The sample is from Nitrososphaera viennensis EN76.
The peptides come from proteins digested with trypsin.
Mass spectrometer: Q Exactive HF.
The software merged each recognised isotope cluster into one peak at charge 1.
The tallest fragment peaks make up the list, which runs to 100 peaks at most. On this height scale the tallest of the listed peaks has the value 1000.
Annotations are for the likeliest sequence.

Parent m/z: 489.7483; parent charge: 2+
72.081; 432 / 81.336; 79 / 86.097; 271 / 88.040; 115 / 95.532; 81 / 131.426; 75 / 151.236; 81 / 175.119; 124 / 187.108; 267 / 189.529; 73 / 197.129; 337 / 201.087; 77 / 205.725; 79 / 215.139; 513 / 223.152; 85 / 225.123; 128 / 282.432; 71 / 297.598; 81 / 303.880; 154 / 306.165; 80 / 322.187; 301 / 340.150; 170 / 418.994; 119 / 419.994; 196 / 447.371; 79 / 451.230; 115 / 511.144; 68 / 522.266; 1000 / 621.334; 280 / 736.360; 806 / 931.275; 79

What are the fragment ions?
175.119 = y1 +R | 322.187 = y2 +F | 451.230 = y3 +E | 522.266 = y4 +A | 621.334 = y5 +V | 736.360 = y6 +D | 225.123 = b2-H2O | 340.150 = b3-H2O | 215.139 = a2 | 201.087 = internal AE | 72.081 = imm. V | 86.097 = imm. L/I | 88.040 = imm. D

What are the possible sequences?
EIDVAEFR 0.99